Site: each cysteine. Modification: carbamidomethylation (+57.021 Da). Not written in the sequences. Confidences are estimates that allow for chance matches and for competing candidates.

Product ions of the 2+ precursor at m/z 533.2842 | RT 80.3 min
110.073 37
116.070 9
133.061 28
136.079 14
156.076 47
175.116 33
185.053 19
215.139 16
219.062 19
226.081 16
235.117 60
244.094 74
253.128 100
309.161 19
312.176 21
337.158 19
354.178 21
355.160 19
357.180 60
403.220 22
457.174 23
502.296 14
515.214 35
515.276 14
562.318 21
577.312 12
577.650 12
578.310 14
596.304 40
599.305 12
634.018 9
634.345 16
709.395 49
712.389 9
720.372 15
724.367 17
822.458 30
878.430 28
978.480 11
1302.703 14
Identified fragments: 156.08 y1 +H, 253.13 y2 +P, 354.18 y3 +T, 596.30 y5 +EL, 709.40 y6 +L, 822.46 y7 +L, 244.09 b2 +DQ, 357.18 b3 +L, 599.31 b5 +LE, 712.39 b6 +L, 235.12 y2-H2O, 578.31 y5-H2O, 226.08 b2-H2O, 215.14 int LT, 110.07 imm(H)
Peptide call: DQLLELTPH (confident, 99%)
Elemental formula: C47H76N12O16
Calculated monoisotopic mass: 1064.5502 Da
Mass error: +3.4 ppm
Share of listed intensity explained: 56%
Bonds covered: 7 of 8
Neutral mass: 1064.554 Da
Peptide ends: one end was not made by the enzyme
Stretches of unproven order: D1-Q2

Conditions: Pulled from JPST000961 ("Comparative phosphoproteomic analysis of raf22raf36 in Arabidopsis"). Organism: Arabidopsis thaliana. enzyme=trypsin. The instrument in this experiment was TripleTOF 5600.